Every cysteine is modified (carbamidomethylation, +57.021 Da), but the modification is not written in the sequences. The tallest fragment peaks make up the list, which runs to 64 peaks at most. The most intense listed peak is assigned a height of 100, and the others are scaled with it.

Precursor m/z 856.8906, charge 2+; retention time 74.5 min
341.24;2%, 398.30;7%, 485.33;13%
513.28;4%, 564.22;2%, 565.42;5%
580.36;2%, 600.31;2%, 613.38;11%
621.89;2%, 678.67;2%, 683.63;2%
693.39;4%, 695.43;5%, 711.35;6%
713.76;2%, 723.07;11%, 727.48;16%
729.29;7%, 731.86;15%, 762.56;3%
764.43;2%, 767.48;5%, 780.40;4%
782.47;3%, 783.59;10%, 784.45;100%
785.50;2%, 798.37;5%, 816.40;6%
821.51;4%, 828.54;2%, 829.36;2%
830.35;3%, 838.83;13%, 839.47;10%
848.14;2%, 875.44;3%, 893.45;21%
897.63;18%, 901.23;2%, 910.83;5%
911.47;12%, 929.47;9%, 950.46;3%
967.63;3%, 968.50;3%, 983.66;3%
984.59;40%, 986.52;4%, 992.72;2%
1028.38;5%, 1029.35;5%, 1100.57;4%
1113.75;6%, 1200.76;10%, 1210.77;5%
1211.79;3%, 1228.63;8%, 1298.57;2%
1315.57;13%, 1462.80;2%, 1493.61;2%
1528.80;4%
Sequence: SYFDSESIGNQSGGVR(+10)
Reliability: very high, 99%
Other candidates: nothing close
PTMs: a heavy SILAC label on R16
Formula: C65[13C]6H107N17[15N]4O28
Theoretical neutral mass: 1711.7677 Da
Mass error: -0.6 ppm
Matched intensity: 69%
Backbone bonds with an ion: 12 of 15
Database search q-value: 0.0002
Source protein: DUF2188 domain-containing protein (NWMN_2406, A0A0H3KIU5)
Location: 127-142
Observed mass: 1711.767 Da
Order taken from the database: S1-Y2, F3-D4, G14-V15
Peak assignments: {"y3": 341.24, "y5": 485.33, "b4": 513.28, "b5": 600.31, "y6": 613.38, "b6-H2O": 711.35, "y14-H2O 2+": 723.07, "y7": 727.48, "b6": 729.29, "y14 2+": 731.86, "y8-NH3": 767.48, "y8": 784.45, "y8 13C": 785.50, "b7-H2O": 798.37, "b7": 816.40, "y9": 897.63, "b8-H2O": 911.47, "b8": 929.47, "y10-NH3": 967.63, "b9-H2O": 968.50, "y10": 984.59, "b9": 986.52, "b10": 1100.57, "y11": 1113.75, "y12": 1200.76, "b11": 1228.63, "b12": 1315.57, "y14": 1462.80, "b15": 1528.80}

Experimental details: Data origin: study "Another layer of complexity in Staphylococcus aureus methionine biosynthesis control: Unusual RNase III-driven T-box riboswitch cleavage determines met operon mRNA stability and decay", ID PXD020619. The sample derives from Staphylococcus aureus subsp. aureus str. Newman. The proteins underwent trypsin digestion. Fragmentation used: CID. Expect fragment mass errors of up to 0.5 m/z.